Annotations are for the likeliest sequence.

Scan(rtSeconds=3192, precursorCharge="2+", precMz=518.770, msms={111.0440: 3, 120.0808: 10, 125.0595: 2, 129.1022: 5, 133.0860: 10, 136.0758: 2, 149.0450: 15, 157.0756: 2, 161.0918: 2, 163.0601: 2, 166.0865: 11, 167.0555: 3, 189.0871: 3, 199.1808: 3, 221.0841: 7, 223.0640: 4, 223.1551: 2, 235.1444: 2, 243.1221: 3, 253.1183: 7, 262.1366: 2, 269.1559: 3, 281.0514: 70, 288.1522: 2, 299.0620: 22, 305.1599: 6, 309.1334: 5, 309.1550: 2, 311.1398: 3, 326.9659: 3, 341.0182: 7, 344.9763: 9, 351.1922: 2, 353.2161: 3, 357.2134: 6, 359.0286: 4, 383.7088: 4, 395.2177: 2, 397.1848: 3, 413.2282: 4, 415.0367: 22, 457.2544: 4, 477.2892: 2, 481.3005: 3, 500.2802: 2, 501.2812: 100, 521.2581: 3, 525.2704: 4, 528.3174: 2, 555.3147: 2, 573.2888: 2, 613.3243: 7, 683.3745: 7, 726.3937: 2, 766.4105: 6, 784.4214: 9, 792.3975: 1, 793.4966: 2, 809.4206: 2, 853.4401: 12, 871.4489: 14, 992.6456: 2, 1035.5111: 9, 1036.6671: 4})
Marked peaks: y1 +F at 166.0865, y2 +S at 253.1183, b3 +KLD at 357.2134, b5 +PT at 555.3147, b6 +Q at 683.3745, b7 +T at 784.4214, b8 +S at 871.4489, b5-H2O²⁺ at 269.1559, b7-H2O at 766.4105, b7-H2O²⁺ at 383.7088, b8-H2O at 853.4401, imm F at 120.0808
Shortlist:
1. KLDPTQTSF [near certain]
Backbone bonds with an ion: 5 of 8; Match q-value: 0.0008; Source protein: Protein NDRG2 (NDRG2, Q9UN36); Location: 277-285; Species: Homo sapiens; Measured neutral mass: 1035.525 Da

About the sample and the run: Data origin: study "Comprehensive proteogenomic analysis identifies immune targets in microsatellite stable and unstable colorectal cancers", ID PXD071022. This sample is of Homo sapiens origin. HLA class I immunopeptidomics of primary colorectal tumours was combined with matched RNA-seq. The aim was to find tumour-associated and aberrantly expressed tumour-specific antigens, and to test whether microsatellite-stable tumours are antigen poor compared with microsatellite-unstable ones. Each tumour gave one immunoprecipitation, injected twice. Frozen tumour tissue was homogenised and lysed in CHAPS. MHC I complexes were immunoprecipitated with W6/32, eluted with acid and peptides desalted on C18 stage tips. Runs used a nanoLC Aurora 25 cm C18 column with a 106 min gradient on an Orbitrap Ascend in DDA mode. Recorded for this sample: material: primary tumor tissue (colon); clinical group: mucinous adenocarcinoma; extract: HLA class I peptides (W6/32 immunoprecipitation). Digestion protocol: none (no protease). Run on Orbitrap Ascend.